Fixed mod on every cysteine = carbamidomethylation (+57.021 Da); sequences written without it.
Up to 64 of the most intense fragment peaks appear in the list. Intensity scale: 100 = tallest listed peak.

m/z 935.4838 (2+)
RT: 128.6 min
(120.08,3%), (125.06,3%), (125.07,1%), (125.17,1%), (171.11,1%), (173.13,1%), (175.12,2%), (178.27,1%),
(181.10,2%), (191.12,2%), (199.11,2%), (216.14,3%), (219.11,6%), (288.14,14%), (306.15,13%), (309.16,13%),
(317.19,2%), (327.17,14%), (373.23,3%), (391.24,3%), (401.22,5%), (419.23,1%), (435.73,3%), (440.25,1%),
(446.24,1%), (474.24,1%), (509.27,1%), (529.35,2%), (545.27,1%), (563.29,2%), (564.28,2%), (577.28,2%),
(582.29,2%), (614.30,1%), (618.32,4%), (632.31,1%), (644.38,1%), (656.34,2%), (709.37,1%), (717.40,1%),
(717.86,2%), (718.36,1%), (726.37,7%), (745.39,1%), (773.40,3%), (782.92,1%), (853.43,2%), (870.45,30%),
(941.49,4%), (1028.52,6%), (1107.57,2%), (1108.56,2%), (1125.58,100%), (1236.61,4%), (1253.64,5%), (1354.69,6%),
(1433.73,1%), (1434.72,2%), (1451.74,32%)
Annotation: Imm-F 120.08 | int. PT-CO 171.11 | y1 175.12 | int. PT-H2O 181.10 | a2 191.12 | int. PT 199.11 | b2 219.11 | b3-H2O 288.14 | b3 306.15 | int. PTQ-H2O 309.16 | y3 317.19 | int. PTQ 327.17 | a4 391.24 | b4-H2O 401.22 | b4 419.23 | int. LPTQ 440.25 | y4 446.24 | y11^2+ 563.29 | y5 577.28 | int. PTQPSA 582.29 | y12-H2O^2+ 618.32 | a7 717.40 | y14-NH3^2+ 717.86 | y14^2+ 726.37 | b7 745.39 | y7 773.40 | y15^2+ 782.92 | y8-NH3 853.43 | y8 870.45 | y9 941.49 | y10 1028.52 | y11-H2O 1107.57 | y11-NH3 1108.56 | y11 1125.58 | y12-NH3 1236.61 | y12 1253.64 | y13 1354.69 | y14-H2O 1433.73 | y14-NH3 1434.72 | y14 1451.74
Top hit: FASLPTQPSAPPVMEAAR - 0.99
Share of listed intensity explained: 90% | Cleavages seen: 14 of 17 | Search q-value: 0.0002 | Protein match: Probable processing protease protein (RHE_CH00978, Q2KBJ7) | Location: 206-223 | Species: Rhizobium etli | Order not shown by the fragments: F1-A2, P12-V13

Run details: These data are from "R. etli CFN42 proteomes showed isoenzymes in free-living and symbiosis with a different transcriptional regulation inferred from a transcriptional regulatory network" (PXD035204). Source organism: Rhizobium etli CFN 42. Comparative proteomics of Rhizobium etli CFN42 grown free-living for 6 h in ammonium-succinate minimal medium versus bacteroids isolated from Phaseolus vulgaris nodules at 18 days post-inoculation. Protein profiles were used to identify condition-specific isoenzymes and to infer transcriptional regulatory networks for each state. Conditions of this sample: strain: CFN42; material: bacteroids from root nodules; setting: symbiosis with Phaseolus vulgaris; time: 18 days post-inoculation. Digestion protease: trypsin. Acquired on LTQ with HCD.